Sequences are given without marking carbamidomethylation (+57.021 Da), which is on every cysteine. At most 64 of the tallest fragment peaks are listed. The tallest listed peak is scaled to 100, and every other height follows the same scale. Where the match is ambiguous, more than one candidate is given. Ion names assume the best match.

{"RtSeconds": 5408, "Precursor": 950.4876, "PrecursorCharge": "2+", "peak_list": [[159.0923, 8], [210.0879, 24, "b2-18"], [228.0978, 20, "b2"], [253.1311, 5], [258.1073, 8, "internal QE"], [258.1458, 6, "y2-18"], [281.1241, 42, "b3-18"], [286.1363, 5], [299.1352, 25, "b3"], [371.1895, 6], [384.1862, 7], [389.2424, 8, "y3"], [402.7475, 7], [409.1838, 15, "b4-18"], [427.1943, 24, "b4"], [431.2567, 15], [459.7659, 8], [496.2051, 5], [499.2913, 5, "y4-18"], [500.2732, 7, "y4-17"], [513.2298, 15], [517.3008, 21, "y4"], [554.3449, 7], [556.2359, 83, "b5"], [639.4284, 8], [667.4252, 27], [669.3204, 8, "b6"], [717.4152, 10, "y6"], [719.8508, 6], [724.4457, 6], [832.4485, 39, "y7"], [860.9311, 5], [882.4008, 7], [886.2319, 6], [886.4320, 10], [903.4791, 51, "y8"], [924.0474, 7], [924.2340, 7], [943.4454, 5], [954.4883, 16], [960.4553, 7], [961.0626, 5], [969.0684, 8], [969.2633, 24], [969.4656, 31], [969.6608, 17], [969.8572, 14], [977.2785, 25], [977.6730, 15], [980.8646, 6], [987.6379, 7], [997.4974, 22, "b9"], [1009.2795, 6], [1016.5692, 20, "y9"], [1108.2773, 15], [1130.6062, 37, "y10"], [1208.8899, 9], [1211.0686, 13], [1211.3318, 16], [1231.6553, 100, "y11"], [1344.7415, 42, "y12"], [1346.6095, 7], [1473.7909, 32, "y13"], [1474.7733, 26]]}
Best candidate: [Carbamyl]-PSAQEITNLADSLQLEK (99%)
Modifications: carbamylation on the N-terminus
Chemical formula: C80H134N22O31
Precursor mass error: +1.1 ppm
Backbone bonds with an ion: 12 of 16
Source protein: POU domain, class 3, transcription factor 3 (POU3F3, P20264)
Position in protein: 431-447
Protein's organism: Homo sapiens
Neutral mass: 1898.961 Da
Residues the ladder does not order: P1-S2, S12-L13, L15-K17

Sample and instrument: Sample: Homo sapiens. Digested with trypsin. Ions fragmented via HCD.